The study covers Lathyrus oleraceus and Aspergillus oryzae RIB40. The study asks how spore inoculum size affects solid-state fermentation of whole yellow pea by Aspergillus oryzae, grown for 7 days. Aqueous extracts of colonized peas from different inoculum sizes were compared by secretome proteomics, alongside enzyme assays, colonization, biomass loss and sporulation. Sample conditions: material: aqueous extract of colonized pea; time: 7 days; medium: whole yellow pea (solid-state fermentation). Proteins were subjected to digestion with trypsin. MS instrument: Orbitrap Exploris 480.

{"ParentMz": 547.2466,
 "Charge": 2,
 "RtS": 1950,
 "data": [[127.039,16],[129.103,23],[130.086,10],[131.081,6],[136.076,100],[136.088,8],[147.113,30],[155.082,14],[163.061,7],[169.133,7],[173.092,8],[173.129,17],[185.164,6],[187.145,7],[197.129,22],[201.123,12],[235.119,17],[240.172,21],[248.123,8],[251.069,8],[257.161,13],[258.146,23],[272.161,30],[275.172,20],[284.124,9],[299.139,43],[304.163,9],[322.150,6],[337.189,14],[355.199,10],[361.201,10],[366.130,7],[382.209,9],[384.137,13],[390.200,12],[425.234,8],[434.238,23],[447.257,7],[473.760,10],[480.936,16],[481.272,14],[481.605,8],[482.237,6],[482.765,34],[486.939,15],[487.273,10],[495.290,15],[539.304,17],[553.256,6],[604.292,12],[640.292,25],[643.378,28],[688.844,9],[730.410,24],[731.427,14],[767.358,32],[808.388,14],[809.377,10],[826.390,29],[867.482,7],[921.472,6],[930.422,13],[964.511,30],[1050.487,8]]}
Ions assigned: 136.076 (immonium Y) | 299.139 (a2) | 767.358 (y6) | 147.113 (y1) | 258.146 (y2-NH3) | 129.103 (y1-H2O) | 275.172 (y2) | 930.422 (y7) | 257.161 (y2-H2O) | 604.292 (y5) | 390.200 (y3) | 130.086 (y1-NH3)
Proposed sequence: YYYDVDQK (0.99)
Mods: none
Calculated mass: 1092.4764 Da
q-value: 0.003
Source protein: DNA, SC010 (AO090010000181, Q2TXE2)
Position in protein: 189-196
Protein's organism: Aspergillus oryzae
Measured neutral mass: 1092.479 Da
Termini: one end was not made by the enzyme